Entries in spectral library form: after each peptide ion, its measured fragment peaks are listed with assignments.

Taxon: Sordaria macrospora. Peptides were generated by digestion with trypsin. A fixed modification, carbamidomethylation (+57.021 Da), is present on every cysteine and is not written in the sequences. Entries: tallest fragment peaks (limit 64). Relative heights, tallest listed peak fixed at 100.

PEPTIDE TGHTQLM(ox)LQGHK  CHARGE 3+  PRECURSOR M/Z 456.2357
[101.071] 6.4 (Q immonium),
[110.072] 100.0 (H immonium),
[126.425] 11.1,
[129.055] 9.7,
[129.102] 36.7 (y1-H2O),
[130.087] 28.3 (y1-NH3),
[131.082] 6.1 (a2),
[136.076] 8.9,
[143.118] 24.6,
[147.113] 31.2 (y1),
[156.076] 10.0,
[167.093] 15.7 (int. GH-CO),
[171.113] 7.7,
[178.061] 7.0,
[195.088] 39.0 (int. GH),
[197.484] 19.1,
[213.097] 7.8,
[239.112] 7.6 (int. HT),
[263.125] 5.9 (b5^2),
[266.161] 12.0 (y2-H2O),
[278.124] 7.9 (b3-H2O),
[284.171] 23.4 (y2),
[288.151] 9.0,
[296.135] 40.8 (b3),
[297.154] 11.7,
[305.669] 12.7,
[306.155] 7.3,
[323.143] 6.9,
[323.184] 8.6 (y3-H2O),
[341.195] 54.8 (y3),
[361.191] 6.2,
[375.666] 6.9,
[376.211] 28.8,
[382.211] 9.7,
[397.184] 8.0 (b4),
[403.546] 8.7 (y10^3),
[408.239] 6.5,
[414.209] 6.3,
[421.728] 7.7 (y7^2),
[428.900] 13.2,
[434.901] 16.3 (precursor-CH4SO^3),
[436.229] 7.9 (int. LQGH),
[451.243] 13.7 (y4-H2O),
[452.224] 31.6 (y4-NH3),
[469.250] 38.7 (y4),
[507.230] 36.8 (b5-H2O),
[525.245] 49.8 (b5),
[537.274] 6.5,
[564.317] 8.5,
[572.813] 7.4 (y10-CH4SO^2),
[582.336] 90.7 (y5),
[604.812] 6.2 (y10^2),
[610.327] 8.3 (a6),
[620.315] 10.5 (b6-H2O),
[621.305] 8.0 (b6-NH3),
[638.326] 76.9 (b6),
[665.375] 34.1 (y6-CH4SO),
[729.373] 32.0 (y6),
[778.460] 7.8 (y7-CH4SO),
[785.365] 15.2 (b7),
[844.497] 9.9,
[1015.768] 7.3,
[1195.188] 8.4,
[1371.304] 9.1
Chance of being right: 99%